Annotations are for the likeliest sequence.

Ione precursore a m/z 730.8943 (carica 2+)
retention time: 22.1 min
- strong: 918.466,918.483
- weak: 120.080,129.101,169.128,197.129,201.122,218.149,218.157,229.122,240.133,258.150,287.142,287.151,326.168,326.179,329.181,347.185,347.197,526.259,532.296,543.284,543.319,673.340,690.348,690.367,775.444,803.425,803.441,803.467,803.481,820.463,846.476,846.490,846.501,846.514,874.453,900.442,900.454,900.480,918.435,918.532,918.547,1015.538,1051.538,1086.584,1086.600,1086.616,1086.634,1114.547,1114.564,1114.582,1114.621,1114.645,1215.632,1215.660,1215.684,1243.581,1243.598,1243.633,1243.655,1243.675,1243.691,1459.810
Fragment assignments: y2 at 218.149 | y3 at 347.197 | y5 at 543.319 | y10^2 at 543.284 | b2 at 229.122 | b4 at 532.296 | b6 at 690.348 | b7 at 803.441 | b8 at 918.466 | b9 at 1015.538 | b10 at 1114.582 | b11 at 1243.633 | y3-H2O at 329.181 | y11-NH3 at 1215.632 | b6-NH3 at 673.340 | b8-H2O at 900.454 | a2 at 201.122 | a7 at 775.444 | a10 at 1086.600 | internal LDP at 326.168 | imm. F at 120.080
Assignment: DLFRGTLDPVEKA (secure, 99%)
PTMs: none
Elemental formula: C65H105N17O21
Intensity explained: 42%
Cleavages seen: 9 of 12
Protein: Heat shock cognate 71 kDa protein (HSPA8, P11142)
Residues: 308-320
Neutral mass: 1459.774 Da

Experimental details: Organism(s): Homo sapiens. Conditions of this sample: run type: fraction series; strain: IHW09063; material: HLA-homozygous B lymphoblastoid cells; medium: RPMI with 15% fetal bovine serum and sodium pyruvate; extract: HLA-DQ-bound peptides (SPVL3 antibody affinity eluate); fraction: RP-HPLC fraction 21. Digestion enzyme: none used. Data were collected on TripleTOF 5600.